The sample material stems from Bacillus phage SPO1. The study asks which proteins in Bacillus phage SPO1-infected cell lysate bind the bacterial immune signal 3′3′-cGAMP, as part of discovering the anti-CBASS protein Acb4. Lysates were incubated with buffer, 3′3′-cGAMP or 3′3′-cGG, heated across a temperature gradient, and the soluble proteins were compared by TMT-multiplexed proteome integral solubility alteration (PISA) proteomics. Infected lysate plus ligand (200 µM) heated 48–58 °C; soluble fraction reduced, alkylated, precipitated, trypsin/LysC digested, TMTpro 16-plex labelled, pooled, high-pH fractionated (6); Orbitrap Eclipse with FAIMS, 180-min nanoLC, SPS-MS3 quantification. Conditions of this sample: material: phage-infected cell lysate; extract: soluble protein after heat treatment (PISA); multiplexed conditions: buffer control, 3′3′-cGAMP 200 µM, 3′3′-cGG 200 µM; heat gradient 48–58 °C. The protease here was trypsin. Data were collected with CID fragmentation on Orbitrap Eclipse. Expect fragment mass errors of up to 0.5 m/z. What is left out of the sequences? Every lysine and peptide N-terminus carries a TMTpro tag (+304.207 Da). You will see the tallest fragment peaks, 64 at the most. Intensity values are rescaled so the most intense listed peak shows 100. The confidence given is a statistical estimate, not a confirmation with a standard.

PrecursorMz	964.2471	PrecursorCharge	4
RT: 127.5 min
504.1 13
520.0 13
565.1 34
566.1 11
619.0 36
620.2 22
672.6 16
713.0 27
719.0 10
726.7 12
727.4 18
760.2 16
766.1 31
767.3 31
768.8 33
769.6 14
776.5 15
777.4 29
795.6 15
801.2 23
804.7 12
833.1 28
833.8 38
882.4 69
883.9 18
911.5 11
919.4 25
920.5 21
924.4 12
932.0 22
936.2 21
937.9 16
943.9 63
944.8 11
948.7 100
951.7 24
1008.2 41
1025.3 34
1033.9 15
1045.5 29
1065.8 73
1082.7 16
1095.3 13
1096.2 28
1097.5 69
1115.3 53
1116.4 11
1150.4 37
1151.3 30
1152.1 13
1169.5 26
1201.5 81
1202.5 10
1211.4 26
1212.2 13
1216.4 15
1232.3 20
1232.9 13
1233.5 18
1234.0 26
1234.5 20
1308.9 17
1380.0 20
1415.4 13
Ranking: {"SQVFSTAADNQTAVDIHVLQGERPM[+15.9949]SADNK": "very high"}
Modified residues: oxidation on M25
Precursor error: +0.8 ppm
Share of listed intensity explained: 42%
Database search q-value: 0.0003
Neutral mass: 3852.959 Da
Residues whose order the peaks leave open: S1-Q2, S5-A7, N10-Q11, I16-H17, L19-E22, R23-D28, N29-K30
What each peak is:
m/z 520.0: b2
m/z 565.1: y2
m/z 566.1: y2 M+1
m/z 619.0: b3
m/z 766.1: b4
m/z 767.3: y18+++
m/z 833.1: y12++
m/z 936.2: b6-H2O
m/z 943.9: y23+++
m/z 1008.2: y15++
m/z 1025.3: b7
m/z 1045.5: b17++
m/z 1065.8: y16++
m/z 1095.3: b18++
m/z 1096.2: b8
m/z 1115.3: y17++
m/z 1150.4: y18++
m/z 1201.5: y19++
m/z 1211.4: b9
m/z 1308.9: b22++
m/z 1415.4: y23++